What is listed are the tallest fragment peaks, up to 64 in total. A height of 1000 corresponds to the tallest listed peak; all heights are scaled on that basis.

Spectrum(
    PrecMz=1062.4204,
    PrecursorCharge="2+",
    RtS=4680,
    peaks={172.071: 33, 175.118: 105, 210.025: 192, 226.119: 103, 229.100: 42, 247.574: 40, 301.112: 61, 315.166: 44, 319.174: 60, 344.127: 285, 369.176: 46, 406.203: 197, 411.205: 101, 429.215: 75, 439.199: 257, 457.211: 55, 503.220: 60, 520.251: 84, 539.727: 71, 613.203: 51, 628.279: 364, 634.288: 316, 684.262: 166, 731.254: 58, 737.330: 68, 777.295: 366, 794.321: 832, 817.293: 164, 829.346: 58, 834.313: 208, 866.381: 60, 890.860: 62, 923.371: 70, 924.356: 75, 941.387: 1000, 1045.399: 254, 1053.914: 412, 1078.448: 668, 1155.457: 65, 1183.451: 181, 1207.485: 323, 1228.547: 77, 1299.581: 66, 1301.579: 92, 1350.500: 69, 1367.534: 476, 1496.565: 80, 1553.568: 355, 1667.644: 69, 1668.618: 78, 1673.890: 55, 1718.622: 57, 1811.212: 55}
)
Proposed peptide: C[+39.9949]LSLNGEC[+57.0215]EHFC[+57.0215]NNSGSR
Assignment confidence: 0.70
Marked peaks:
ion	m/z
y8	941.387
y7	794.321
y9	1078.448
y11	1367.534
parent-NH3(2+)	1053.914
y13(2+)	777.295
b6	628.279
y13	1553.568
y10	1207.485
y6	634.288
b3	344.127
b4-H2O	439.199
y14(2+)	834.313
y4	406.203
b10	1183.451
y11(2+)	684.262
y1	175.118
y5	520.251
y12	1496.565
a4	429.215
y8-NH3	924.356
y9(2+)	539.727
y8-H2O	923.371
y14	1667.644
y11-NH3	1350.500
a10	1155.457
y15(2+)	890.860
internal NGE	301.112
y3	319.174
y5-NH3	503.220
b14	1718.622
b4	457.211
internal SLN	315.166
a2	229.100
internal NG	172.071

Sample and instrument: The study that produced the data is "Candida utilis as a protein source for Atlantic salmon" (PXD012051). Organism of origin: Salmo salar. Sample details: material: blood plasma. Proteins were proteolysed with trypsin. Source instrument: Q Exactive.